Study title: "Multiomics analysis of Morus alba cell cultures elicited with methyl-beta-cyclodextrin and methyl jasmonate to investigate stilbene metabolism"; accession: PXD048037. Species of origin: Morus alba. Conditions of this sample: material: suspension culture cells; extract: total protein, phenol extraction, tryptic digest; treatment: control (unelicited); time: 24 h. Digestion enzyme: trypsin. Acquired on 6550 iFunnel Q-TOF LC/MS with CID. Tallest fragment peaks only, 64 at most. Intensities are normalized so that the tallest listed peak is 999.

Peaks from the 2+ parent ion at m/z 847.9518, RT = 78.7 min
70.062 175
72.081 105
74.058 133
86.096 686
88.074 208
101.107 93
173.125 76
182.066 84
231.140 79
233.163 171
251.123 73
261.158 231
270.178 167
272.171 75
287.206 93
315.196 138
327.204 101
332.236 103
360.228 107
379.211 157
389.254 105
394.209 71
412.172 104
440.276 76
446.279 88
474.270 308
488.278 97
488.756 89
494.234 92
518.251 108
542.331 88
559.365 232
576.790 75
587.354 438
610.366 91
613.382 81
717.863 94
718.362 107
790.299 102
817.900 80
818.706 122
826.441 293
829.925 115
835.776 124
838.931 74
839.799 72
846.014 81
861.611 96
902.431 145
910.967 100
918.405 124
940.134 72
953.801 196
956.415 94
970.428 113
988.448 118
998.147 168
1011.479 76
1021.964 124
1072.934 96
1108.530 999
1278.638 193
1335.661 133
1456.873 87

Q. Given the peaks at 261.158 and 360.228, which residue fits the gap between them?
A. The residue mass of valine (V) is 99.068, which matches the gap of 99.070.

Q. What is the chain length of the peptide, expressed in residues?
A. The peptide has 16 residues.

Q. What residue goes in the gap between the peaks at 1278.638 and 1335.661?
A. Observed 57.023, residue mass 57.021, matched to glycine (G).

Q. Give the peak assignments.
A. 379.211 = y3; 494.234 = y4; 1011.479 = y9; 1108.530 = y10; 1278.638 = y12; 1335.661 = y13; 717.863 = y14^2; 261.158 = b2; 360.228 = b3; 474.270 = b5; 587.354 = b6; 233.163 = a2; 332.236 = a3; 446.279 = a5; 559.365 = a6; 838.931 = p-18^2; 327.204 = int(VGGL); 72.081 = imm. V; 86.096 = imm. L/I; 718.362 = y14^2 iso1

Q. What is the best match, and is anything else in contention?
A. IFVGGLPSSLTEDGFR
P(correct): 90%

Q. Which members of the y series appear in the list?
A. y3, y4, y9, y10, y12, y13 and y14.

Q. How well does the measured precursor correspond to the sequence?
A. Error +12.7 ppm vs. calculated m/z 847.9410.